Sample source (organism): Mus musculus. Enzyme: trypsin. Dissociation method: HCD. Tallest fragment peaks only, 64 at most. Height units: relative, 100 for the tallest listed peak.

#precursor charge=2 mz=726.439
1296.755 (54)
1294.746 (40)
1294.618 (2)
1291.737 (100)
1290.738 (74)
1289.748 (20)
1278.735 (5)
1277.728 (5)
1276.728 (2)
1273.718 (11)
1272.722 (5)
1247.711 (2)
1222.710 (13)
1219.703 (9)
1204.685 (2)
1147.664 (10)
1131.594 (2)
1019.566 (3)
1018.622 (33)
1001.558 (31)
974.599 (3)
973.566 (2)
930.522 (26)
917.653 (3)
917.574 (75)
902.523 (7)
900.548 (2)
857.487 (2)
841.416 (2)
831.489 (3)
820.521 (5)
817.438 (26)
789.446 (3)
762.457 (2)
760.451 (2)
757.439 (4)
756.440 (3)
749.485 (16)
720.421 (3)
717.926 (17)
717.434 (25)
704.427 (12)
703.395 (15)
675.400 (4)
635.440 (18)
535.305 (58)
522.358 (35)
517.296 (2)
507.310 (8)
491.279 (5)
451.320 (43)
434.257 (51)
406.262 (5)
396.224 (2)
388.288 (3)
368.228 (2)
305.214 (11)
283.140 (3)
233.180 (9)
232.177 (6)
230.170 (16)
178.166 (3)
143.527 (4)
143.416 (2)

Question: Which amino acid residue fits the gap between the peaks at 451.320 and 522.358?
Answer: The residue matching the gap of 71.038 is alanine (A), residue mass 71.037.

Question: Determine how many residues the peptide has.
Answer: The peptide has 8 residues.

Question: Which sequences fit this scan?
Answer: (tmtpro)-ETPANLAK(tmtpro)
P(correct): 99%

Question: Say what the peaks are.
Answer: 917.574 y(6) | 535.305 b(2) | 434.257 b(1) | 451.320 y(1) | 522.358 y(2) | 1018.622 y(7) | 1001.558 b(7) | 930.522 b(6) | 817.438 b(5) | 717.434 p-H2O++ | 635.440 y(3) | 717.926 p-NH3++ | 749.485 y(4) | 703.395 b(4) | 305.214 intact tag | 507.310 a(2) | 902.523 a(6) | 820.521 y(5) | 406.262 a(1) | 675.400 a(4) | 789.446 a(5) | 283.140 int(PAN) | 396.224 int(PANL) | 973.566 a(7) | 900.548 y(6)-NH3 | 517.296 b(2)-H2O

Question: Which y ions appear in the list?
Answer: y1, y2, y3, y4, y5, y6 and y7.

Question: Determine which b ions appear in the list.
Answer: b1, b2, b4, b5, b6 and b7.

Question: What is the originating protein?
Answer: Phenylalanine--tRNA ligase beta subunit (Farsb, Q9WUA2), residues 322 to 329.